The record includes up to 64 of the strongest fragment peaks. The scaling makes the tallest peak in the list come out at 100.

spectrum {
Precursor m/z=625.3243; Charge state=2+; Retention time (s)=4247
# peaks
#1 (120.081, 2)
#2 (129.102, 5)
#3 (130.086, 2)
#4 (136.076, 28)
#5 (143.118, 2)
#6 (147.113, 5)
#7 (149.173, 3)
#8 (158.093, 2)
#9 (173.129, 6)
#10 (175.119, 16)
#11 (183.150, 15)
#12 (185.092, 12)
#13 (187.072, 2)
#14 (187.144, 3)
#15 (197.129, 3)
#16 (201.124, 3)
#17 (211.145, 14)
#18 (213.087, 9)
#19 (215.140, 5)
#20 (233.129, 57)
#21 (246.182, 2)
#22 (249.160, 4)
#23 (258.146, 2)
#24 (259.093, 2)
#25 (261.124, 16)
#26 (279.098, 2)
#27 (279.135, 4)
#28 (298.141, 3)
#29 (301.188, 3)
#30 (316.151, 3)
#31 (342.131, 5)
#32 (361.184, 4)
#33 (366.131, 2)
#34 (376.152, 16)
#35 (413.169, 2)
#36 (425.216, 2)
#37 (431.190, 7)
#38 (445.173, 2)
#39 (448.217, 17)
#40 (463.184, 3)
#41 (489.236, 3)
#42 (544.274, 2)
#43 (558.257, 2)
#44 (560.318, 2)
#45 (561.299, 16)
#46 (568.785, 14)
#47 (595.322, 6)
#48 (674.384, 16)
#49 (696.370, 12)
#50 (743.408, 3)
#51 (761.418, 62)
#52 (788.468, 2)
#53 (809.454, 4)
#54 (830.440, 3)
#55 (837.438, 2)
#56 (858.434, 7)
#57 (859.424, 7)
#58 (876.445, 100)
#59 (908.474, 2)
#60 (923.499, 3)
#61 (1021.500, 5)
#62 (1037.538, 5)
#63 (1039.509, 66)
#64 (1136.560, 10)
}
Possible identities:
1. IPYN(+0.98)SLISGER (99%)
Modifications: deamidation on N4
Precursor error: -0.8 ppm
Cleavages seen: 9 of 10
Observed mass: 1248.634 Da
Order not fixed by the main ion series: G9-E10
Peaks accounted for:
136.08: Y immonium
158.09: y1-NH3
173.13: internal SL-CO
175.12: y1
183.15: a2
187.07: internal GE
201.12: internal SL
211.15: b2
233.13: internal PY-CO
258.15: internal ISG
261.12: internal PY
279.10: internal YN(+0.98)
298.14: internal N(+0.98)SL-H2O
316.15: internal N(+0.98)SL
361.18: y3
366.13: internal YN(+0.98)S
376.15: internal PYN(+0.98)
431.19: y4-NH3
448.22: y4
463.18: internal PYN(+0.98)S
489.24: b4
544.27: y5-NH3
558.26: b5-H2O
561.30: y5
568.79: y10 2+
674.38: y6
743.41: y7-H2O
761.42: y7
858.43: y8-H2O
859.42: y8-NH3
876.45: y8
1021.50: y9-H2O
1039.51: y9
1136.56: y10

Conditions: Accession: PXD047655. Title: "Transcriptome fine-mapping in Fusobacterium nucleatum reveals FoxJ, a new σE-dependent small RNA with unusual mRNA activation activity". The sample derives from Fusobacterium nucleatum subsp. nucleatum ATCC 23726. The sample: strain: ATCC 23726; material: cells; genome: NZ_CP028109.1. The protease used was trypsin. Acquisition: HCD on Orbitrap Fusion.